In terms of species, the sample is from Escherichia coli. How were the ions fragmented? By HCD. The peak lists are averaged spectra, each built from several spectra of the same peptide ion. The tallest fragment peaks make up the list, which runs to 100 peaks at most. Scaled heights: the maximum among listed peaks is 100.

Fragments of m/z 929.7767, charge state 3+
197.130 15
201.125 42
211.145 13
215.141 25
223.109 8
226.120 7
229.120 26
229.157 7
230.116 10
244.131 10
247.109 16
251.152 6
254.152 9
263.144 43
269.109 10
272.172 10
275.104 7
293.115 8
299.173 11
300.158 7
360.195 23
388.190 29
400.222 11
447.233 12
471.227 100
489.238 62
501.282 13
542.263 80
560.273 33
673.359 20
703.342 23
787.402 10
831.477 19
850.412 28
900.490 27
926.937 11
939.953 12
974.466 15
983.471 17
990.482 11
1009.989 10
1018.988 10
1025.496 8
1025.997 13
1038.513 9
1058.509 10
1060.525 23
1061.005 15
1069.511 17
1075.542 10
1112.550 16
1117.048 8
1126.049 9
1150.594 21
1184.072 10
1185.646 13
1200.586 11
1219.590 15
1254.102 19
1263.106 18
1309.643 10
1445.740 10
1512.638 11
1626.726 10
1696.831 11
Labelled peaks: y2 263.144 | y20^2+ 1200.586 | b2 275.104 | b3 388.190 | b4 489.238 | b5 560.273 | b6 673.359 | b7 787.402 | b8 900.490 | b14 1696.831 | b19^2+ 1184.072 | b20^2+ 1219.590 | b21^2+ 1263.106 | b4-18 471.227 | b5-18 542.263 | b21-18^2+ 1254.102 | a2 247.109 | a3 360.195 | int. IT-18 197.130 | int. SL 201.125 | int. IT 215.141 | int. DK 244.131 | int. IH 251.152 | int. MH 269.109 | int. YE 293.115 | int. ALN 299.173 | int. TALN 400.222
Ranking:
- Q(-17.03)YITALNIIHYMHDKYSYEASLM [0.99]
Modified residues: cyclisation to pyroglutamate on Q1 | Formula: C128H187N29O37S2 | Theoretical neutral mass: 2786.3084 Da | Backbone bonds with an ion: 11 of 22 | Organism: Escherichia coli